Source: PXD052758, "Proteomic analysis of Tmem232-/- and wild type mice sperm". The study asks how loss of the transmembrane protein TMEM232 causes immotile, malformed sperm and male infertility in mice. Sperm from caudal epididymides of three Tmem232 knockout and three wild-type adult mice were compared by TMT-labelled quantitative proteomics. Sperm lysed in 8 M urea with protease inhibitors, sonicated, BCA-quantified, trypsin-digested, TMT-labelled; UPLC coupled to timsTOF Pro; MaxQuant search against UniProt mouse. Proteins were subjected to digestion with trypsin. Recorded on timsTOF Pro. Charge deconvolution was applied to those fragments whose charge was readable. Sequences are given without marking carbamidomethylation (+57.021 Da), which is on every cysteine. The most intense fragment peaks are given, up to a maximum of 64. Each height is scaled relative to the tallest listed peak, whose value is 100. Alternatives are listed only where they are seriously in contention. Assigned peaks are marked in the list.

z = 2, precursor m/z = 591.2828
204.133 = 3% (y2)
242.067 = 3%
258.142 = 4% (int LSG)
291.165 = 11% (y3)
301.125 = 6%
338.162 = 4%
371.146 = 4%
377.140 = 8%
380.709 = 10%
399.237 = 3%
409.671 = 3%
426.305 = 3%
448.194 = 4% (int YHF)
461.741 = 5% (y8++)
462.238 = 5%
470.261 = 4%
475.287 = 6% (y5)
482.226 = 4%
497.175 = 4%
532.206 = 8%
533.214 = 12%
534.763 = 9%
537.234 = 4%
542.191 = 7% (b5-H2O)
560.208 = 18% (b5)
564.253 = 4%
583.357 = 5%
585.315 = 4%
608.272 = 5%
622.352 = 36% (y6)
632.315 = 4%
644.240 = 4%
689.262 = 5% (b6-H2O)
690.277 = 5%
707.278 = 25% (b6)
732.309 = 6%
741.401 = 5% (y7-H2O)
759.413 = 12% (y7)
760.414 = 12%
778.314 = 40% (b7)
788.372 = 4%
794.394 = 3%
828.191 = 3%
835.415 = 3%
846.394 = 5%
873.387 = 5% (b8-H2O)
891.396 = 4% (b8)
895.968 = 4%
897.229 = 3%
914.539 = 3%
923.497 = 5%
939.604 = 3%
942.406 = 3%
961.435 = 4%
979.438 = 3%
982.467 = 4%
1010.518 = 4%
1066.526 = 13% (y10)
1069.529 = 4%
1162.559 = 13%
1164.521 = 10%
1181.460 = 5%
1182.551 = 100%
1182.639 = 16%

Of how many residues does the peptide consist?
11 residues in total.

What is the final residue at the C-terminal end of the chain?
It is lysine (K).

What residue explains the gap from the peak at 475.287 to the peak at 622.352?
Taking the difference yields 147.065, in agreement with phenylalanine (F), residue mass 147.068.

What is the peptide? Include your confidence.
DGSYHFALSGK
P(correct): 99%